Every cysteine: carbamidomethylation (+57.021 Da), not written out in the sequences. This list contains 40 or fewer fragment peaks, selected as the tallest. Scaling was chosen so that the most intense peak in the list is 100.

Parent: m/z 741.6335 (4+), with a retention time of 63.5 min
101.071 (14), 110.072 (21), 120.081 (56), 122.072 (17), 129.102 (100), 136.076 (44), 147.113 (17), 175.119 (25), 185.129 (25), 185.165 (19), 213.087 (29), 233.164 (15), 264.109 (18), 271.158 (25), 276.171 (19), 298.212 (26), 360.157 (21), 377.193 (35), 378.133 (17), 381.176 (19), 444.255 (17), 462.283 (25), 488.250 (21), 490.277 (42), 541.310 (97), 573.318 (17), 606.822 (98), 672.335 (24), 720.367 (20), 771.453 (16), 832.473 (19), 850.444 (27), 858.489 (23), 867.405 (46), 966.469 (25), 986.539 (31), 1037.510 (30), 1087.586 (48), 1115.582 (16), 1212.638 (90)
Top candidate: (fo)-HNLITEMVALNPDFKPPADYKPPATR 0.35; alternatively other 0.65
Precursor neutral mass: 2962.505 Da
Fragment assignments: 110.072 is imm(H); 120.081 is imm(F); 136.076 is imm(Y); 175.119 is y(1); 185.129 is internal-AL; 213.087 is internal-PD; 271.158 is y(5)++; 276.171 is internal-FK; 360.157 is internal-EMV; 381.176 is internal-PPAD; 444.255 is y(4); 488.250 is internal-PDFK; 541.310 is y(5); 606.822 is y(11)++; 672.335 is internal-PPADYK; 832.473 is y(7); 850.444 is y(15)++; 867.405 is b(7); 966.469 is b(8); 1037.510 is b(9); 1115.582 is y(10); 1212.638 is y(11)

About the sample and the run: Material from Homo sapiens was analysed. VCaP cells lysed in 5% SDS, trypsin digestion (S-trap), high-pH reverse phase fractionation into 6 fractions, 2 h nanoLC-MS/MS on Q Exactive Plus, label-free quantification with MaxQuant. Recorded for this sample: strain: VCaP; material: prostate cancer cell line. The protease used was trypsin. The peptide ions were fragmented by HCD; the mass spectrometer was Q Exactive Plus.